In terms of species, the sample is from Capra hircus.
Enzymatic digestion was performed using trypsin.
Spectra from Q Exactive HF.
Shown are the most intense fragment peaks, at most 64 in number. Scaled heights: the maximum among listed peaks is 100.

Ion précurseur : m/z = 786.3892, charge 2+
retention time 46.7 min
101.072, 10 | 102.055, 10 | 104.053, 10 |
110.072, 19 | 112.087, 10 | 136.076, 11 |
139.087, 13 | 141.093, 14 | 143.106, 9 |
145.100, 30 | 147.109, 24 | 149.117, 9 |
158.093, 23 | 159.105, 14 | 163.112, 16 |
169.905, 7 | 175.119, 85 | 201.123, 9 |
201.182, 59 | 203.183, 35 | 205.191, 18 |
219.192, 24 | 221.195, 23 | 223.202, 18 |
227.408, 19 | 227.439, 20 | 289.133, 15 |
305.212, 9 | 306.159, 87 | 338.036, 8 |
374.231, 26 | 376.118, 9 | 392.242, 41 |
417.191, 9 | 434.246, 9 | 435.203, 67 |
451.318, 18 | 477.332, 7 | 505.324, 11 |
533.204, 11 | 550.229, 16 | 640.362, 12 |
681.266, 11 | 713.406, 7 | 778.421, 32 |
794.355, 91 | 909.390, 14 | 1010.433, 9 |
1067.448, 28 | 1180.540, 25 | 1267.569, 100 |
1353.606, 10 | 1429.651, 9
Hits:
* (itraq8)-SLGTDLMN(deam)EMR 0.99
Modifications: an iTRAQ 8-plex tag on the N-terminus and deamidation on N8 | Chemical formula: C57[13C]7H110N17[15N]O23S2 | Theoretical neutral mass: 1570.7638 Da | Error: +0.0 ppm | Matched intensity: 51% | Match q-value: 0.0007 | Measured neutral mass: 1570.764 Da | Residues whose order the peaks leave open: none
Peak annotations: [(794.355, "y6"), (306.159, "y2"), (175.119, "y1"), (435.203, "y3"), (392.242, "b1"), (778.421, "b5"), (1067.448, "y9"), (1180.540, "y10"), (158.093, "y1-NH3"), (550.229, "y4"), (289.133, "y2-NH3"), (909.390, "y7"), (681.266, "y5"), (533.204, "y4-NH3"), (505.324, "b2"), (112.087, "immonium R-NH3"), (102.055, "immonium E"), (104.053, "immonium M"), (1010.433, "y8"), (417.191, "y3-H2O"), (376.118, "internal MN(deam)E"), (305.212, "cleaved tag"), (477.332, "a2")]